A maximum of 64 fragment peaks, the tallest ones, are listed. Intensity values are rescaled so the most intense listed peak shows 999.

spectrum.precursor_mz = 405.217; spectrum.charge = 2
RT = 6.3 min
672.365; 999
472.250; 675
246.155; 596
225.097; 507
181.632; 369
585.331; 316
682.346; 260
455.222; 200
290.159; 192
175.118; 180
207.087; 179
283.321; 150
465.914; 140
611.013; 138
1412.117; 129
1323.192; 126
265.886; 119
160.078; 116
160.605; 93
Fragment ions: {"y1 +R": 175.118, "y2 +A": 246.155, "y4 +PE": 472.250, "y5 +L": 585.331, "y6 +S": 672.365, "b2 +HS": 225.097, "y4-NH3": 455.222, "b2-H2O": 207.087}
Top candidate: HSLPEAR
ID confidence: 99%
Other possibilities: none in contention
Formula: C34H56N12O11 | Monoisotopic mass: 808.4192 Da | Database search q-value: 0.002 | Protein: Iron transport multicopper oxidase FET5 (FET5, P43561) | Precursor neutral mass: 808.419 Da | Peptide ends: one end was not made by the enzyme | Stretches of unproven order: P4-E5

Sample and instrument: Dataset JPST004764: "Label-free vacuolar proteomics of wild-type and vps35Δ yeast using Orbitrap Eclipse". Sampled organism(s): Saccharomyces cerevisiae. Sample conditions: strain: BY4741; material: isolated vacuoles; genotype: wild type; time: stationary phase. The digesting enzyme was trypsin. Data were collected with HCD fragmentation on Orbitrap Eclipse.